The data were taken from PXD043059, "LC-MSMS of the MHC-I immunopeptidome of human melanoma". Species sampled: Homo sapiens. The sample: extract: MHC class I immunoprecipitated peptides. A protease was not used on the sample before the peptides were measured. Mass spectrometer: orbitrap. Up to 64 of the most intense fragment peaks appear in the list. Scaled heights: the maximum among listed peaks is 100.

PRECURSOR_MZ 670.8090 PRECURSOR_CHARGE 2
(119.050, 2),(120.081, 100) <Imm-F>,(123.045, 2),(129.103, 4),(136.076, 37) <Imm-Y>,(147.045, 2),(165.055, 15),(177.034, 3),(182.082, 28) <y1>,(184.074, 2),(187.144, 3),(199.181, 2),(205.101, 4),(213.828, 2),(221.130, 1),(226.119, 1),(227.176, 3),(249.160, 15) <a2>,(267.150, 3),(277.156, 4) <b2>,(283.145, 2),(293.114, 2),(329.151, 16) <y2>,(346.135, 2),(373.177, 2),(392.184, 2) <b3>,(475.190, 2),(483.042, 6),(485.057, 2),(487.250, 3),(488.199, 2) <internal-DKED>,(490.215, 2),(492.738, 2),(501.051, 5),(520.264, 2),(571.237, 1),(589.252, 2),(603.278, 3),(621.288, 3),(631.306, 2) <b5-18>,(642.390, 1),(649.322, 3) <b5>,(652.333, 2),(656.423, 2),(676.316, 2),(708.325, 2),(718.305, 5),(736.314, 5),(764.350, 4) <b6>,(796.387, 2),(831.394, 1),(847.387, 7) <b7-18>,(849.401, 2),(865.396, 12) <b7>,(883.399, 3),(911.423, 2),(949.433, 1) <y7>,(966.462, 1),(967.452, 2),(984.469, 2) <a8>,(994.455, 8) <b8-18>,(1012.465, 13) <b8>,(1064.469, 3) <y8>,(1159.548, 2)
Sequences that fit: {"YLDKEDTFFY": "99%"}
Modified residues: none
Chemical formula: C65H85N11O20
Calculated monoisotopic mass: 1339.5972 Da
Error: +4.6 ppm
Matched intensity: 68%